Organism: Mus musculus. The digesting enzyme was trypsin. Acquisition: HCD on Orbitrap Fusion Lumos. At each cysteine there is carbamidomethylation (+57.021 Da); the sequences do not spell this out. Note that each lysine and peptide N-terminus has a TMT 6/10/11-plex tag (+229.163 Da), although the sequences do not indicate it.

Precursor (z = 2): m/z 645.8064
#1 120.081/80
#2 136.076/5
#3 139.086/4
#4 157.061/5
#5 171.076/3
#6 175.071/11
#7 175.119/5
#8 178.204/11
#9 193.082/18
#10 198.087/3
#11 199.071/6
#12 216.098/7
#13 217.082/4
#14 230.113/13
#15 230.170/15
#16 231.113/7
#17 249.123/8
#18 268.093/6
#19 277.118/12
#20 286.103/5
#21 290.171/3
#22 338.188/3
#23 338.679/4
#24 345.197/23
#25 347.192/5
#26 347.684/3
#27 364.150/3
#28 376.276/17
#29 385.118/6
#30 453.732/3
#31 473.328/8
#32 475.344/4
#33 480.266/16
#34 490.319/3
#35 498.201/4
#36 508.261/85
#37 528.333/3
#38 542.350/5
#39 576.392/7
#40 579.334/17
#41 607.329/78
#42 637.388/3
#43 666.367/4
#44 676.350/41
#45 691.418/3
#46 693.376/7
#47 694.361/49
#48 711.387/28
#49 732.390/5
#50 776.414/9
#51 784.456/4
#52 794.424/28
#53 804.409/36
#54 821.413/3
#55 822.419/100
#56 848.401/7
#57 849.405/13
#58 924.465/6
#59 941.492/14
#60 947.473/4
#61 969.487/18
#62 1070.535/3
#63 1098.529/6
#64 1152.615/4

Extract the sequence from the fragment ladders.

Charge 2+ and m/z 645.8064 put the neutral mass of the precursor at 1289.598 Da.

b series, N-terminal residue first, counted from a proton (1.007):
b1 345.197: +344.190 = D with the terminal +229.16
b2 508.261: +163.064 = Y
b3 607.329: +99.068 = V
b4 694.361: +87.032 = S
b5 822.419: +128.058 = Q
b6 969.487: +147.068 = F
b7 1098.529: +129.042 = E
Last b ion to MH+ minus water: 174.07 = a gap consistent with S + S

So far the sequence reads DYVSQFE{174.07}, with masses in place of the unread parts.

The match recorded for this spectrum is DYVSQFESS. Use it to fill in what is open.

174.07 Da is SS, whose residues add up to 174.064.
Peptide mass: 1289.598 Da (calculated).

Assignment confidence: confident, 99%
Annotated peaks:
193.082,y2
345.197,b1
508.261,b2
607.329,b3
694.361,b4
822.419,b5
969.487,b6
1098.529,b7
175.071,y2-18
676.350,b4-18
804.409,b5-18
480.266,a2
579.334,a3
666.367,a4
794.424,a5
941.492,a6
1070.535,a7
198.087,int. SQ-18
199.071,int. ES-18
216.098,int. SQ
217.082,int. ES
249.123,int. FE-28
277.118,int. FE
364.150,int. FES
120.081,imm F
136.076,imm Y
230.170,tag ion